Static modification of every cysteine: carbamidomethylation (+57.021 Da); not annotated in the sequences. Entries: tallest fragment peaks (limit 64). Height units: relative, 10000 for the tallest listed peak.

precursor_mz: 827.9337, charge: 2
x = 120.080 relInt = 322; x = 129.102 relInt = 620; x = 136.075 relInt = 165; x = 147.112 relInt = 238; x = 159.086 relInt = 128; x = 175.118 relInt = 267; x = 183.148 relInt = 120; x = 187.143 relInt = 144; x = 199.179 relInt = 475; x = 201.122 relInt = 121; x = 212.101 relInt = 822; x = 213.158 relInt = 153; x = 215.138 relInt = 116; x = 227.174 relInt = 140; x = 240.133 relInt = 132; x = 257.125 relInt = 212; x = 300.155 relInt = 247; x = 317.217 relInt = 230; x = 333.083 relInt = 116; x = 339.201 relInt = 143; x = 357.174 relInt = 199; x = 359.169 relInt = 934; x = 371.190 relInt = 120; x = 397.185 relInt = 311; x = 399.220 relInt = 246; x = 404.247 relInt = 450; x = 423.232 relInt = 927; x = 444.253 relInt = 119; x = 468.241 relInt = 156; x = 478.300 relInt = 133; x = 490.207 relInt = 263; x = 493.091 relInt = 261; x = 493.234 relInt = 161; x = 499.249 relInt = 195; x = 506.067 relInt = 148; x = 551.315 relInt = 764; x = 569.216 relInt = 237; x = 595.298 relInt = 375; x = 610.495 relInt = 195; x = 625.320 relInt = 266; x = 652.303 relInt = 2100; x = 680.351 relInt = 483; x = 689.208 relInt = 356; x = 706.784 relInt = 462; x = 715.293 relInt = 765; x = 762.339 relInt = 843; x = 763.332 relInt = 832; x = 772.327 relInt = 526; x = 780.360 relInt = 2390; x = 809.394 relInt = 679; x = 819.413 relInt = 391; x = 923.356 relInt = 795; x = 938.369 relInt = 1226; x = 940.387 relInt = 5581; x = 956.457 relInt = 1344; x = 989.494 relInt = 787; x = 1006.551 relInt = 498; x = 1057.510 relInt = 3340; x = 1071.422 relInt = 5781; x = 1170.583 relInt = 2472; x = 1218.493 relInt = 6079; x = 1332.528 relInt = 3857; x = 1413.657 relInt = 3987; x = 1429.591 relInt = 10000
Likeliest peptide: KLNELTFEEFSGLK - 99%
Modified residues: none; Precursor mass error: -5.2 ppm; Share of listed intensity explained: 23%; Source protein: Carbamoyl phosphate synthase arginine-specific large chain, chloroplastic (PPAR00522_LOCUS9383, A0A7S0YCQ4); Protein positions: 437-450; Residues whose order the peaks leave open: K1-L2, N3-E4, G12-L13
Assigned peaks:
immonium F	120.080
y1-18	129.102
y1	147.112
y3	317.217
b3-17	339.201
y4	404.247
b4-17	468.241
y5	551.315
y6	680.351
y7	809.394
precursor-17^2	819.413
y8	956.457
y9	1057.510
y10	1170.583
y12	1413.657

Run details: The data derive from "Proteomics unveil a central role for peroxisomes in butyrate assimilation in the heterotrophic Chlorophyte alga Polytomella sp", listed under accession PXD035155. The origin of the sample is Polytomella sp. SAG 198.80. Sample details: strain: SAG 198.80; material: cells; medium: HAP medium with acetate (1 gC/L); time: exponential growth phase. Proteins were subjected to digestion with trypsin. Tandem mass spectra were obtained on Q Exactive HF.